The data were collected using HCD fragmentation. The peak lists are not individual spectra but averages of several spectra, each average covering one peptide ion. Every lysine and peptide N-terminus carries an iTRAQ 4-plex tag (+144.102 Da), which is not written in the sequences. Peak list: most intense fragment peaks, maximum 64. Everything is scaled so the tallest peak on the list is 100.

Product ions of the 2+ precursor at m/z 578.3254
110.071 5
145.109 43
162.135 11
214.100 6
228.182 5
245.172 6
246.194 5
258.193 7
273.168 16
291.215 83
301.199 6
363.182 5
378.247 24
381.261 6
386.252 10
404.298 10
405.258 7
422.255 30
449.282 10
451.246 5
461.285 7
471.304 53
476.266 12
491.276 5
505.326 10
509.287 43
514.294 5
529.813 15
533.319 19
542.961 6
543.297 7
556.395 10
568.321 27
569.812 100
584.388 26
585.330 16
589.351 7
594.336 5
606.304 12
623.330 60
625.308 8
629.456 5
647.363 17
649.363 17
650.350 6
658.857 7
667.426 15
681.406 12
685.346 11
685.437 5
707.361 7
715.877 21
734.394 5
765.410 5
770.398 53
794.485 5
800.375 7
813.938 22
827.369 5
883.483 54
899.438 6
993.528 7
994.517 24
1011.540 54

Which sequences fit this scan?
QLFNSMK (prob. 99%)

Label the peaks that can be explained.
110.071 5 unassigned
145.109 43 intact tag
162.135 11 unassigned
214.100 6 unassigned
228.182 5 unassigned
245.172 6 a1+
246.194 5 unassigned
258.193 7 unassigned
273.168 16 b1+
291.215 83 y1+
301.199 6 unassigned
363.182 5 unassigned
378.247 24 unassigned
381.261 6 unassigned
386.252 10 b2+
404.298 10 unassigned
405.258 7 unassigned
422.255 30 y2+
449.282 10 unassigned
451.246 5 unassigned
461.285 7 unassigned
471.304 53 unassigned
476.266 12 unassigned
491.276 5 y3-H2O+
505.326 10 a3+
509.287 43 y3+
514.294 5 unassigned
529.813 15 unassigned
533.319 19 b3+
542.961 6 unassigned
543.297 7 unassigned
556.395 10 unassigned
568.321 27 unassigned
569.812 100 p-NH3++
584.388 26 unassigned
585.330 16 unassigned
589.351 7 unassigned
594.336 5 unassigned
606.304 12 y4-NH3+
623.330 60 y4+
625.308 8 unassigned
629.456 5 unassigned
647.363 17 b4+
649.363 17 unassigned
650.350 6 unassigned
658.857 7 unassigned
667.426 15 unassigned
681.406 12 unassigned
685.346 11 unassigned
685.437 5 unassigned
707.361 7 unassigned
715.877 21 unassigned
734.394 5 b5+
765.410 5 unassigned
770.398 53 y5+
794.485 5 unassigned
800.375 7 unassigned
813.938 22 unassigned
827.369 5 unassigned
883.483 54 y6+
899.438 6 unassigned
993.528 7 unassigned
994.517 24 unassigned
1011.540 54 unassigned

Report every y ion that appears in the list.
y1, y2, y3, y4, y5 and y6.